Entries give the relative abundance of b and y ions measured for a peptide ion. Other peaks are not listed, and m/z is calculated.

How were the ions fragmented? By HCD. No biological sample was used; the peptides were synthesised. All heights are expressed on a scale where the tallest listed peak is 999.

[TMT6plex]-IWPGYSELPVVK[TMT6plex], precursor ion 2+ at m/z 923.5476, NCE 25
peak 343.254 / 629 b1+
peak 376.276 / 300 y1+
peak 475.344 / 130 y2+
peak 529.334 / 999 b2+
peak 574.413 / 10 y3+
peak 626.386 / 20 b3+
peak 659.384 / 80 y10++
peak 671.465 / 440 y4+
peak 683.408 / 40 b4+
peak 752.424 / 370 y11++
peak 784.549 / 110 y5+
peak 846.471 / 90 b5+
peak 1000.624 / 100 y7+
peak 1062.546 / 90 b7+
peak 1163.687 / 30 y8+
peak 1175.630 / 190 b8+
peak 1220.709 / 40 y9+
peak 1317.762 / 589 y10+
peak 1371.751 / 50 b10+
peak 1470.819 / 80 b11+
peak 1503.841 / 180 y11+

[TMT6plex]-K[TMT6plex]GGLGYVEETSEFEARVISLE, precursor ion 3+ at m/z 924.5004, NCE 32
peak 148.060 / 170 y1+
peak 261.145 / 160 y2+
peak 294.218 / 90 b1++
peak 348.177 / 100 y3+
peak 407.781 / 110 b4++
peak 436.292 / 250 b5++
peak 517.824 / 969 b6++
peak 567.358 / 779 b7++
peak 587.428 / 90 b1+
peak 631.879 / 979 b8++
peak 696.400 / 999 b9++
peak 716.430 / 140 y6+
peak 746.924 / 619 b10++
peak 787.467 / 400 y7+
peak 790.440 / 230 b11++
peak 854.962 / 519 b12++
peak 916.510 / 220 y8+
peak 928.496 / 150 b13++
peak 993.017 / 270 b14++
peak 1028.536 / 70 b15++
peak 1034.640 / 100 b6+
peak 1063.578 / 400 y9+
peak 1106.586 / 60 b16++
peak 1133.708 / 100 b7+
peak 1156.120 / 110 b17++
peak 1192.621 / 160 y10+
peak 1212.662 / 250 b18++
peak 1256.178 / 110 b19++
peak 1279.653 / 320 y11+
peak 1380.701 / 270 y12+
peak 1509.743 / 110 y13+
peak 1638.786 / 110 y14+

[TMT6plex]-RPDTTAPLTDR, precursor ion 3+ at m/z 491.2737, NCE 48
peak 175.119 / 999 y1+
peak 193.639 / 100 b1++
peak 242.166 / 50 b2++
peak 290.146 / 70 y2+
peak 299.679 / 879 b3++
peak 301.169 / 40 y5++
peak 350.203 / 60 b4++
peak 386.271 / 110 b1+
peak 391.194 / 180 y3+
peak 400.727 / 240 b5++
peak 436.245 / 220 b6++
peak 483.324 / 40 b2+
peak 484.772 / 60 b7++
peak 504.278 / 200 y4+
peak 598.351 / 90 b3+
peak 601.330 / 270 y5+
peak 672.367 / 70 y6+
peak 699.399 / 10 b4+
peak 773.415 / 50 y7+
peak 871.484 / 30 b6+
peak 874.463 / 60 y8+

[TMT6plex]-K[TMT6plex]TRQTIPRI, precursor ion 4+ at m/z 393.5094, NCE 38
peak 132.102 / 60 y1+
peak 282.197 / 230 b3+++
peak 288.203 / 60 y2+
peak 294.218 / 210 b1++
peak 324.883 / 30 b4+++
peak 344.742 / 220 b2++
peak 358.566 / 260 b5+++
peak 385.256 / 999 y3+
peak 396.261 / 170 b6+++
peak 422.792 / 300 b3++
peak 442.277 / 50 y7++
peak 498.340 / 130 y4+
peak 537.345 / 190 b5++
peak 593.887 / 60 b6++
peak 599.388 / 130 y5+
peak 727.446 / 90 y6+

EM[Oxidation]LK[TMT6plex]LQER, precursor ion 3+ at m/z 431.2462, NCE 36
peak 175.119 / 789 y1+
peak 273.156 / 10 y4++
peak 277.085 / 100 b2+
peak 304.162 / 310 y2+
peak 432.220 / 519 y3+
peak 451.785 / 779 y5++
peak 508.327 / 999 y6++
peak 545.304 / 889 y4+
peak 581.844 / 20 y7++

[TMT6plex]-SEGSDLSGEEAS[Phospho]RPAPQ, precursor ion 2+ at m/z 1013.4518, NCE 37
peak 147.076 / 60 y1+
peak 244.129 / 559 y2+
peak 317.202 / 210 b1+
peak 412.219 / 110 y4+
peak 446.245 / 330 b2+
peak 503.266 / 130 b3+
peak 568.320 / 150 y5+
peak 590.298 / 80 b4+
peak 705.325 / 999 b5+
peak 818.409 / 180 b6+
peak 905.441 / 110 b7+
peak 962.463 / 90 b8+
peak 1091.505 / 170 b9+
peak 1220.548 / 150 b10+

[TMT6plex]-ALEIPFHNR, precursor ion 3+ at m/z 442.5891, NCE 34
peak 175.119 / 60 y1+
peak 213.614 / 50 y3++
peak 287.148 / 30 y4++
peak 289.162 / 60 y2+
peak 301.207 / 90 b1+
peak 335.675 / 240 y5++
peak 414.291 / 280 b2+
peak 426.221 / 270 y3+
peak 543.334 / 999 b3+
peak 573.289 / 260 y4+
peak 656.418 / 220 b4+
peak 670.342 / 529 y5+

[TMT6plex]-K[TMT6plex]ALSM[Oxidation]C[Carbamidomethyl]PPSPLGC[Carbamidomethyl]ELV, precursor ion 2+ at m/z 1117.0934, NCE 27
peak 520.244 / 55 y4+
peak 577.265 / 55 y5+
peak 587.428 / 125 b1+
peak 658.465 / 97 b2+
peak 723.896 / 513 b9++
peak 771.549 / 194 b3+
peak 787.402 / 791 y7+
peak 828.965 / 652 b11++
peak 857.475 / 180 b12++
peak 858.581 / 69 b4+
peak 874.434 / 42 y8+
peak 937.491 / 305 b13++
peak 971.487 / 111 y9+
peak 1002.012 / 999 b14++
peak 1005.617 / 166 b5+
peak 1058.554 / 777 b15++
peak 1068.539 / 805 y10+
peak 1165.647 / 555 b6+
peak 1228.570 / 97 y11+
peak 1262.700 / 69 b7+
peak 1446.785 / 430 b9+

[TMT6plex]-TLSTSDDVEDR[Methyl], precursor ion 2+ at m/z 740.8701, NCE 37
peak 189.135 / 999 y1+
peak 304.162 / 490 y2+
peak 331.218 / 410 b1+
peak 433.204 / 30 y3+
peak 444.302 / 220 b2+
peak 531.334 / 150 b3+
peak 532.273 / 450 y4+
peak 632.382 / 90 b4+
peak 647.299 / 270 y5+
peak 762.326 / 30 y6+
peak 834.441 / 160 b6+
peak 849.358 / 40 y7+
peak 949.468 / 420 b7+
peak 1037.438 / 120 y9+
peak 1048.536 / 70 b8+
peak 1150.522 / 110 y10+
peak 1177.579 / 80 b9+
peak 1292.605 / 120 b10+

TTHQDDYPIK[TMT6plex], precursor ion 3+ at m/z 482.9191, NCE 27
peak 293.710 / 999 y3++
peak 340.162 / 30 b3+
peak 349.641 / 70 b6++
peak 375.242 / 20 y4++
peak 376.276 / 839 y1+
peak 431.172 / 40 b7++
peak 468.220 / 30 b4+
peak 479.699 / 90 b8++
peak 489.360 / 549 y2+
peak 583.247 / 30 b5+
peak 586.413 / 579 y3+
peak 698.274 / 330 b6+
peak 861.337 / 380 b7+

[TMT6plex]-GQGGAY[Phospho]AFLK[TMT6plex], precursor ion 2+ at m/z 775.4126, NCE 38
peak 287.192 / 350 b1+
peak 376.276 / 999 y1+
peak 415.250 / 450 b2+
peak 472.272 / 240 b3+
peak 489.360 / 370 y2+
peak 529.293 / 200 b4+
peak 600.330 / 250 b5+
peak 636.428 / 260 y3+
peak 707.465 / 160 y4+
peak 843.360 / 200 b6+
peak 914.397 / 210 b7+
peak 950.495 / 60 y5+
peak 1021.532 / 50 y6+
peak 1061.465 / 210 b8+
peak 1078.554 / 100 y7+
peak 1135.575 / 130 y8+
peak 1174.550 / 140 b9+

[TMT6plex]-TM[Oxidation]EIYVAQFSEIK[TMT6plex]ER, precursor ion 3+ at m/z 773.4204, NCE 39
peak 175.119 / 999 y1+
peak 304.162 / 110 y2+
peak 331.218 / 450 b1+
peak 387.755 / 320 y4++
peak 478.253 / 120 b2+
peak 495.793 / 110 y6++
peak 569.327 / 170 y7++
peak 607.296 / 400 b3+
peak 633.356 / 180 y8++
peak 661.419 / 110 y3+
peak 668.875 / 230 y9++
peak 718.409 / 160 y10++
peak 720.380 / 410 b4+
peak 774.503 / 220 y4+
peak 799.941 / 260 y11++
peak 856.483 / 130 y12++
peak 883.443 / 450 b5+
peak 982.512 / 160 b6+
peak 990.578 / 470 y6+
peak 1137.646 / 420 y7+
peak 1265.705 / 180 y8+
peak 1336.742 / 370 y9+
peak 1435.811 / 190 y10+
peak 1598.874 / 120 y11+